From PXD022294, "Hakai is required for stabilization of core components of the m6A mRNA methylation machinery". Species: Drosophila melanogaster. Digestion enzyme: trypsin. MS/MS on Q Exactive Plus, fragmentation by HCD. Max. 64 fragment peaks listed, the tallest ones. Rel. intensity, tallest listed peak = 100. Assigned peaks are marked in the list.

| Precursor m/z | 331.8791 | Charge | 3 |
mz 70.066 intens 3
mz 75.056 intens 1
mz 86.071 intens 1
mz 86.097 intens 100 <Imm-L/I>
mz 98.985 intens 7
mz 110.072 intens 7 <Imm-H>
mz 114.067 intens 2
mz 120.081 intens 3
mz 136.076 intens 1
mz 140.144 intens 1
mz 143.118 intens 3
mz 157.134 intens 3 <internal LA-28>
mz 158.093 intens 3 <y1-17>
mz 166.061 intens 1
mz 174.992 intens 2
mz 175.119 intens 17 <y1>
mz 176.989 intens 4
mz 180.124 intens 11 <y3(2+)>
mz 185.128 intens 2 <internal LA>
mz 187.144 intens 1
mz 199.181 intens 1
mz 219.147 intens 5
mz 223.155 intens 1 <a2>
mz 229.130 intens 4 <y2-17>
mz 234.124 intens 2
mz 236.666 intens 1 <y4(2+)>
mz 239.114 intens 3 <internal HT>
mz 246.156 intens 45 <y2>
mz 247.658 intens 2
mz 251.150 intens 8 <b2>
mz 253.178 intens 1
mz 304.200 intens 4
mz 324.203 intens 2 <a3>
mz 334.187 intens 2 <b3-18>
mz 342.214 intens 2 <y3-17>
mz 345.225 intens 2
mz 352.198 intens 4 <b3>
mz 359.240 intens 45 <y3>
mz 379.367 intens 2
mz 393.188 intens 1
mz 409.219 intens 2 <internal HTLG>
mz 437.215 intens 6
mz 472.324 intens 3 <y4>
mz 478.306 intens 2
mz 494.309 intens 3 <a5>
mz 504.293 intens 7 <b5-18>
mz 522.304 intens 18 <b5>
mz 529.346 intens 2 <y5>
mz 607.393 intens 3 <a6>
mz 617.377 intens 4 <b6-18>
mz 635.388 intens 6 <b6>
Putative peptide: LHTLGLLAR
Confidence: 99%
Modifications: none
Formula: C45H80N14O11
Theoretical neutral mass: 992.6131 Da
Explained intensity: 85%
Cleavages seen: 7 of 8
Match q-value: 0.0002
Residues the ladder does not order: L1-H2